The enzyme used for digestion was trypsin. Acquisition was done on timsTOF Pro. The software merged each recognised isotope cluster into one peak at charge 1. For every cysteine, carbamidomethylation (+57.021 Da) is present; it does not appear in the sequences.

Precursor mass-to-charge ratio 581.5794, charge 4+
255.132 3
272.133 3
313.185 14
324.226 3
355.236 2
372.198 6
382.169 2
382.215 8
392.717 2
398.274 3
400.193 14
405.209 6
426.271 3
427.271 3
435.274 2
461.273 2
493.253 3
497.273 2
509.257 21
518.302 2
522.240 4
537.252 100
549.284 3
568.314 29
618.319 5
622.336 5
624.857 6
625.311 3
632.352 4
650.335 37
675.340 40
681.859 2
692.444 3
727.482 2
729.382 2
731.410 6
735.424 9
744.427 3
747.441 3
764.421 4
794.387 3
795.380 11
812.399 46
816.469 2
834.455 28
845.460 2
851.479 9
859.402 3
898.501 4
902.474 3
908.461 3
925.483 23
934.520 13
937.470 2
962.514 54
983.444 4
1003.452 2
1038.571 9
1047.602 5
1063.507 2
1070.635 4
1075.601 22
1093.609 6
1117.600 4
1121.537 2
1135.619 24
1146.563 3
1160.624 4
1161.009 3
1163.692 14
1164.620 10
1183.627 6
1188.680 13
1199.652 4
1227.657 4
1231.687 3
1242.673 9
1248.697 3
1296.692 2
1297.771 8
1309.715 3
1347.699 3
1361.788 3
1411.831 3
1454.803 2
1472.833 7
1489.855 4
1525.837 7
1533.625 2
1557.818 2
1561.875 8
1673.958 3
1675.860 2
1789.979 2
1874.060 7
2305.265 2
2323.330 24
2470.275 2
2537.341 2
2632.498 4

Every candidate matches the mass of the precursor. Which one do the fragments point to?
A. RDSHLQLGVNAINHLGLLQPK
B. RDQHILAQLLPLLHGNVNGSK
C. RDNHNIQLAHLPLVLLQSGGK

Selected: B, RDQHILAQLLPLLHGNVNGSK. The counts of b and y ions that match are 1 for A, 22 for B and 1 for C.

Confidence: 0.99
What each peak is:
405.209	y4
618.319	y6
675.340	y7
812.399	y8
925.483	y9
1038.571	y10
1135.619	y11
568.314	y11^2
1248.697	y12
624.857	y12^2
1361.788	y13
1489.855	y14
1673.958	y16
272.133	b2
400.193	b3
537.252	b4
650.335	b5
382.215	b6^2
834.455	b7
962.514	b8
1075.601	b9
1188.680	b10
794.387	y8-H2O
795.380	y8-NH3
908.461	y9-NH3
1117.600	y11-H2O
1231.687	y12-NH3
816.469	b14-NH3^2
372.198	a3
509.257	a4
622.336	a5
934.520	a8
1047.602	a9
313.185	int LAQ
324.226	int LLP
355.236	int QLL
426.271	int ILAQ
435.274	int HILA
632.352	int PLLHGN